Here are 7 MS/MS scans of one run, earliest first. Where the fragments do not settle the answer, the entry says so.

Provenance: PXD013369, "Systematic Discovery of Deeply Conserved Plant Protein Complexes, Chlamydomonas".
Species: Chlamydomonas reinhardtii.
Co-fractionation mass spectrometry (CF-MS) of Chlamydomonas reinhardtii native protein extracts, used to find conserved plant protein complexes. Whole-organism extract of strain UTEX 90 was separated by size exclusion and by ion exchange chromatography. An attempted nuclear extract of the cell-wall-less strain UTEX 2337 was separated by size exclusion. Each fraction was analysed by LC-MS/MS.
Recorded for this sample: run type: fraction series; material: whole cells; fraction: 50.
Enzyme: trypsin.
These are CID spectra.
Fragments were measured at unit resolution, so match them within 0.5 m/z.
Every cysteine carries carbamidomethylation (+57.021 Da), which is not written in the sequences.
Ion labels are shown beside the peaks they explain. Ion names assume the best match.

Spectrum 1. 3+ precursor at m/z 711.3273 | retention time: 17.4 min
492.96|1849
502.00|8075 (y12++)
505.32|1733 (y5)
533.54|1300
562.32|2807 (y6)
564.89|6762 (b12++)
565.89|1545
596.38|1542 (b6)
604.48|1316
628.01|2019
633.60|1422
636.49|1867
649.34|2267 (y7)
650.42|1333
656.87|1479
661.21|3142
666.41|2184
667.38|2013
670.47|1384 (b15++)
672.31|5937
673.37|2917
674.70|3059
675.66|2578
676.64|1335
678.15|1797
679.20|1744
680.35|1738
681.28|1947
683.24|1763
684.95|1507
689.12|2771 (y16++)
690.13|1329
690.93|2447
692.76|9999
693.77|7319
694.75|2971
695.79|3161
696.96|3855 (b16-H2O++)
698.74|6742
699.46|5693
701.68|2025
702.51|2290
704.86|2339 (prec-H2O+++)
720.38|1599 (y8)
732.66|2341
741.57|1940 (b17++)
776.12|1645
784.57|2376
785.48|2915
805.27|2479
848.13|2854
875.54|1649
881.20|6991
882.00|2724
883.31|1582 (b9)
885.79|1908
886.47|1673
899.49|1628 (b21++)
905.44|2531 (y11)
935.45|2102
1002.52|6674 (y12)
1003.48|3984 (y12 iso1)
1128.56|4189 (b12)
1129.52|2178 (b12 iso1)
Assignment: HNAAMAASESGTPGGAASGTAASR isolated at M+2 (99%)
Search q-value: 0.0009
Source protein: Calponin-homology (CH) domain-containing protein (CHLRE_17g720500v5, A0A2K3CQA4)

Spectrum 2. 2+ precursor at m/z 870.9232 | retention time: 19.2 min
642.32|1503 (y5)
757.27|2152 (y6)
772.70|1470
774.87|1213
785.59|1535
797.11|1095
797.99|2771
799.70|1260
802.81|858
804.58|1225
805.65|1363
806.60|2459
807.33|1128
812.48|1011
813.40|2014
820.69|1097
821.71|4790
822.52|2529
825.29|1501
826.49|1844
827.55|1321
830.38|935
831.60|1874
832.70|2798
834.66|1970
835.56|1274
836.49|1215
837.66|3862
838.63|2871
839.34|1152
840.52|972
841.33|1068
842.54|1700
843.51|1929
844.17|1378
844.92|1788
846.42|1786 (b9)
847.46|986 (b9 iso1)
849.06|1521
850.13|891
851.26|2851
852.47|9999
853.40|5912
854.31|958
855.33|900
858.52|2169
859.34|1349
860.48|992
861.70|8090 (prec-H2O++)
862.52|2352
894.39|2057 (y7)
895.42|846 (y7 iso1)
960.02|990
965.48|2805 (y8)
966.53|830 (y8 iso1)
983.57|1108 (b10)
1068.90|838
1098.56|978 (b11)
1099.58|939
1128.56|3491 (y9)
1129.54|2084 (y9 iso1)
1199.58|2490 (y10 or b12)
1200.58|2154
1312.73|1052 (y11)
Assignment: VAGEALAYAHDTQHEK isolated at M+1 (99%)
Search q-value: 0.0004
Source protein: 26S proteasome non-ATPase regulatory subunit 1 homolog (CHLRE_17g727950v5, A0A2K3CQS9)

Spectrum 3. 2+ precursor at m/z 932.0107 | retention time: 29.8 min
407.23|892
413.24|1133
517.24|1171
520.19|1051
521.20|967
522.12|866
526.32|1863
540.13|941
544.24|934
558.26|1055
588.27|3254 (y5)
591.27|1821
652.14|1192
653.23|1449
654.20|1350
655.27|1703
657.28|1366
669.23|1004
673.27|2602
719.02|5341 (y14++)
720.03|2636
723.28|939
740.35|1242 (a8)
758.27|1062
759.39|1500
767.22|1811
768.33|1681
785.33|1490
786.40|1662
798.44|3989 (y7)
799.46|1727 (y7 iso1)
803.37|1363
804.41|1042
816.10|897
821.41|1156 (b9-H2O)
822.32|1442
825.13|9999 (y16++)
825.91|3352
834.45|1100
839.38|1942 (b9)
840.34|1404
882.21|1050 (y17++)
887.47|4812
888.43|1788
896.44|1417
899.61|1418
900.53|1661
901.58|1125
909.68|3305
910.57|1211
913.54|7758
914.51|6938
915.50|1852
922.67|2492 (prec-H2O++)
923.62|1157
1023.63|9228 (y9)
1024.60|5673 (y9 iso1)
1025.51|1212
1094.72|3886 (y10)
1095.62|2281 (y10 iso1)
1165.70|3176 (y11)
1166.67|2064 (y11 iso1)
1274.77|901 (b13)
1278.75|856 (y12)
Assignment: VNPDGTLAAPKPIPTNTR isolated at M+1 (99%)
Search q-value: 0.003

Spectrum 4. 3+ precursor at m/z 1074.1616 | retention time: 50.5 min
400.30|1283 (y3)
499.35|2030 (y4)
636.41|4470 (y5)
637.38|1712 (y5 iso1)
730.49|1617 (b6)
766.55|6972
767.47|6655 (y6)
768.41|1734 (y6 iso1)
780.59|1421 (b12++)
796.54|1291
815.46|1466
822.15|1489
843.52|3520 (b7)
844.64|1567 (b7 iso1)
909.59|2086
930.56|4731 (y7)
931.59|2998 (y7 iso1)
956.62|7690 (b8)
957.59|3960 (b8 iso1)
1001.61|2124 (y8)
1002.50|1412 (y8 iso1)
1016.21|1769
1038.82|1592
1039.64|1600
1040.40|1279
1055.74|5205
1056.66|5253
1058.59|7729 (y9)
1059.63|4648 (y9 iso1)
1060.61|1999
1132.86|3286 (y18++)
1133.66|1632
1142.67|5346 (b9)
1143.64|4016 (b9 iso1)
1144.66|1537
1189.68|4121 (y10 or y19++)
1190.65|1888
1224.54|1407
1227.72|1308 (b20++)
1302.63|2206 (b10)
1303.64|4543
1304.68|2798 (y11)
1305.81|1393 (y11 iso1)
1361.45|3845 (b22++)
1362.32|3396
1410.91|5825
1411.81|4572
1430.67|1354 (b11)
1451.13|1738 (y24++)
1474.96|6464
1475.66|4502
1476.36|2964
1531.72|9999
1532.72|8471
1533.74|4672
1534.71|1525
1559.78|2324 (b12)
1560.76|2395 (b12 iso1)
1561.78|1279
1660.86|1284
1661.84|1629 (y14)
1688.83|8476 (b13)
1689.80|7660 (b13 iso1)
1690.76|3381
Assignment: RYPNAQLLWCQEEPMN[Deamidated]MGAYMHVQPR (55%); else RYPNAQLLWCQEEPMNMGAYMHVQPR isolated at M+1 (35%)
Source protein: 2-oxoglutarate dehydrogenase, mitochondrial (CHLRE_12g537200v5, A0A2K3D581)

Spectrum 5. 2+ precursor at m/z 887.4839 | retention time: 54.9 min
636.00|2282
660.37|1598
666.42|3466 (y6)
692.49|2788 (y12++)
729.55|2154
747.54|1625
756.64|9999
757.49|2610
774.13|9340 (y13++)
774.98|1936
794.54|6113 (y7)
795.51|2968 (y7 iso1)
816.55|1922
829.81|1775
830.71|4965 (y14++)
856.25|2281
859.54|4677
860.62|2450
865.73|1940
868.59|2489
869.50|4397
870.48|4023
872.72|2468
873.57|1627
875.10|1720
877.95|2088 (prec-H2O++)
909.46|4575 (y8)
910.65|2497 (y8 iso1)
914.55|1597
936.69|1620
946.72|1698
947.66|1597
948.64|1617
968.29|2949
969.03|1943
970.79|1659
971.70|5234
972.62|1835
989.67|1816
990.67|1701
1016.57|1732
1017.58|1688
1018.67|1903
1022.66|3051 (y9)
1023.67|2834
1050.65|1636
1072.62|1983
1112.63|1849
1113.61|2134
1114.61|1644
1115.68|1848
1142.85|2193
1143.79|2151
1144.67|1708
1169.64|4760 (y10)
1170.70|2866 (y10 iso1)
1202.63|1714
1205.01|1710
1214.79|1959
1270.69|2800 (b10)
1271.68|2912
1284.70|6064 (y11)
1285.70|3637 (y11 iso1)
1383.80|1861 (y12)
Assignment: ILYVDFLDKYVTAGR isolated at M+1 (99%)
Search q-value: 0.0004
Source protein: EF-hand domain-containing protein (CHLRE_13g562800v5, A0A2K3CZ36)

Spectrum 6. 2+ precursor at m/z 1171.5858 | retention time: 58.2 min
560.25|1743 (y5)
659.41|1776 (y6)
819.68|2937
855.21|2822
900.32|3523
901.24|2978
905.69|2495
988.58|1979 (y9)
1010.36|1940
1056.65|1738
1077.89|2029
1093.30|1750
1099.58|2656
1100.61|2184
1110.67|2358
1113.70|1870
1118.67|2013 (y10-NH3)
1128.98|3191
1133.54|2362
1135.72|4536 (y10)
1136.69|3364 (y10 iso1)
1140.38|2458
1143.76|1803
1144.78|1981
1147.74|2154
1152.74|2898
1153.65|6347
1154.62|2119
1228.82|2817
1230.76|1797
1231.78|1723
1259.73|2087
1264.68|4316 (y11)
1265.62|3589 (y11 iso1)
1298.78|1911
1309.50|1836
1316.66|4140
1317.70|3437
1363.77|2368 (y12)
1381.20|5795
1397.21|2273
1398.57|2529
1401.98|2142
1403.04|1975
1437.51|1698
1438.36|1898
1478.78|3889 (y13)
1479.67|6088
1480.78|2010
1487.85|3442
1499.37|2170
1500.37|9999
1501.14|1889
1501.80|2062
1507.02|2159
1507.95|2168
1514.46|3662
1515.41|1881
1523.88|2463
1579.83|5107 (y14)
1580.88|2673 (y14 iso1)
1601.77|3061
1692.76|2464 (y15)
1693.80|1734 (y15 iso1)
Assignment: LYGDSLLTDVEFDDVVVASQR isolated at M+1 (90%)
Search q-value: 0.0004
Source protein: Phosphate acetyltransferase (CHLRE_09g396650v5, A8IZZ9)

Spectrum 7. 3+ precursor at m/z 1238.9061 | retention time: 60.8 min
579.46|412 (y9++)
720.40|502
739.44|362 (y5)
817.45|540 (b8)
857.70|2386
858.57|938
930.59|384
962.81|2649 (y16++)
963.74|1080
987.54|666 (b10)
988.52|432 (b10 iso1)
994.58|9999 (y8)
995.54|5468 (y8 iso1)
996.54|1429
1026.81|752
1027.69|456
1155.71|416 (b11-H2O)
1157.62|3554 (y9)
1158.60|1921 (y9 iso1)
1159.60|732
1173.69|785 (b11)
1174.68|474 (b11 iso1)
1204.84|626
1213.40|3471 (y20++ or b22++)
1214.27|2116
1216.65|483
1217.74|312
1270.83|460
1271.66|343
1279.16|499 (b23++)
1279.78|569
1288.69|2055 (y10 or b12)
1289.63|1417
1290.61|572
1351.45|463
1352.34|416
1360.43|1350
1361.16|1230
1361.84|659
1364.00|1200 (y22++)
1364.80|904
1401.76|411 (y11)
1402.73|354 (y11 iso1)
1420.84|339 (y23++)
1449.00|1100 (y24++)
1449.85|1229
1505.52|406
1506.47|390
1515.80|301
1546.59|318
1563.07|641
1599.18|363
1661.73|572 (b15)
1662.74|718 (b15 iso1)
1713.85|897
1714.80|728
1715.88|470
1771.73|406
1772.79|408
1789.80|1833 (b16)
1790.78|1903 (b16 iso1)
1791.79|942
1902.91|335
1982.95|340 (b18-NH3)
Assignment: MGSEIADLGLWDDEEQPLPTN[Deamidated]IMYPGTSQYWR isolated at M+1 (65%); else MGSEIADLGLWDDEEQPLPTNIMYPGTSQYWR isolated at M+2 (15%); else MGSEIADLGLWDDEEQ[Deamidated]PLPTNIMYPGTSQYWR isolated at M+1 (10%)
The 1 Da shift has two readings: isotope or deamidation.
Source protein: ATP-dependent Clp protease proteolytic subunit (CHLRE_03g204350v5, A8IXD6)